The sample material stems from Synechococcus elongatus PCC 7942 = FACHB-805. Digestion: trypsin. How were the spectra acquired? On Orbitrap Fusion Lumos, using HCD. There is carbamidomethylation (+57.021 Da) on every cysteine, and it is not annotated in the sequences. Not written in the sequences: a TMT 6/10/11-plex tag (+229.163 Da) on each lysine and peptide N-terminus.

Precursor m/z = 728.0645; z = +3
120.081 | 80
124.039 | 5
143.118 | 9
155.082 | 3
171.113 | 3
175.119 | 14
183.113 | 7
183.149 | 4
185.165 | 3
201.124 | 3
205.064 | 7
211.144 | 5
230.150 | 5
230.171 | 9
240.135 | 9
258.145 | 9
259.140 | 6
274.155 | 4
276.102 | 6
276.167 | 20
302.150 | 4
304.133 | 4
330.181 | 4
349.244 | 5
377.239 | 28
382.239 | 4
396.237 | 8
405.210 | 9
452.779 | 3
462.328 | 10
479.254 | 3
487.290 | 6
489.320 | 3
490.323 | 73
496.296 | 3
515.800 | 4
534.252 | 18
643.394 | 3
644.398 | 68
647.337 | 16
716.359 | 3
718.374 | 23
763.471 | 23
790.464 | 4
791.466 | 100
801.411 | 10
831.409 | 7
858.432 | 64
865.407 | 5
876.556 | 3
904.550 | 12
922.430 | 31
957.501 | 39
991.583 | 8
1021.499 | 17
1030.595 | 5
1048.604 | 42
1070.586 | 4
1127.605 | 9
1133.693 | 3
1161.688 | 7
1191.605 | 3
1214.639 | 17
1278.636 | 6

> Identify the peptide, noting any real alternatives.
FIPGFISGIVGM[+15.9949]AIEETR, probability 0.99

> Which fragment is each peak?
791.466 = b5, 120.081 = Imm-F, 490.323 = b2, 644.398 = b4, 858.432 = y8-CH4SO, 1048.604 = b8, 957.501 = y9-CH4SO, 922.430 = y8, 377.239 = b1, 718.374 = y6, 763.471 = a5, 276.167 = y2, 534.252 = y4, 1214.639 = y12-CH4SO, 1021.499 = y9, 647.337 = y5, 175.119 = y1, 904.550 = b6, 462.328 = a2, 801.411 = y7-CH4SO, 405.210 = y3, 1127.605 = y11-CH4SO, 258.145 = int ISG, 230.171 = cleaved tag, 143.118 = int GI-CO, 240.135 = int ISG-H2O, 991.583 = b7, 1161.688 = b9, 183.113 = int IS-H2O, 205.064 = int GM[+15.9949], 276.102 = int GM[+15.9949]A, 259.140 = y2-NH3, 1278.636 = y12, 865.407 = y7, 349.244 = a1, 211.144 = int IP, 1030.595 = b8-H2O, 302.150 = int PGF, 1070.586 = y10-CH4SO, 304.133 = int VGM[+15.9949], 183.149 = int IP-CO, 1133.693 = a9, 171.113 = int GI, 155.082 = int PG, 1191.605 = y11, 876.556 = a6, 201.124 = int IS

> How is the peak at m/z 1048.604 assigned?
The ion observed at m/z 1048.604 is b8. It represents the first 8 residues (FIPGFISG), charge 1+.

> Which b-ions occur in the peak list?
b1, b2, b4, b5, b6, b7, b8 and b9.

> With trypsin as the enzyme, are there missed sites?
Missed sites: 0.